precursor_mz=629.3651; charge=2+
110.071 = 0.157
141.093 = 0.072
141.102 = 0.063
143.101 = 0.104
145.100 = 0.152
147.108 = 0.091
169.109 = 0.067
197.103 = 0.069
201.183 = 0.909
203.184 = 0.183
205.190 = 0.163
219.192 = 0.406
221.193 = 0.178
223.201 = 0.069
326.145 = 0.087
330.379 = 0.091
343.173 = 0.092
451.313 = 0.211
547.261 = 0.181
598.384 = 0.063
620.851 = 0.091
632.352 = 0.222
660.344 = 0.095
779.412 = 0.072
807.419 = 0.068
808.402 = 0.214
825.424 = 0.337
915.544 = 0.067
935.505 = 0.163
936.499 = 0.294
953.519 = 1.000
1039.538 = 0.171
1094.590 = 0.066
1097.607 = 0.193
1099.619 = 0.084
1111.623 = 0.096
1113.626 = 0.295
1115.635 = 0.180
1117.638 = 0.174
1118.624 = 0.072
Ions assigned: 451.313: y1, 598.384: y2, 915.544: y5, 343.173: b3, 547.261: b5, 660.344: b6, 807.419: b7, 197.103: b2-NH3, 326.145: b3-NH3, 632.352: a6, 779.412: a7, 620.851: p-NH3^2
Proposed peptides: {"RGEFGIFK(+304.21)": "60%"}
Precursor neutral mass: 1256.716 Da

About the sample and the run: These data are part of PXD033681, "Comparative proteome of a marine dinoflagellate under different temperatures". Origin (species): Prorocentrum donghaiense. Sample details: material: cells; medium: K medium in filtered seawater (30 psu); itraq mix: 19, 22, 25 and 28 °C, two biological replicates each. The digest was prepared with trypsin. Fragment spectra were generated by HCD and measured on Q Exactive.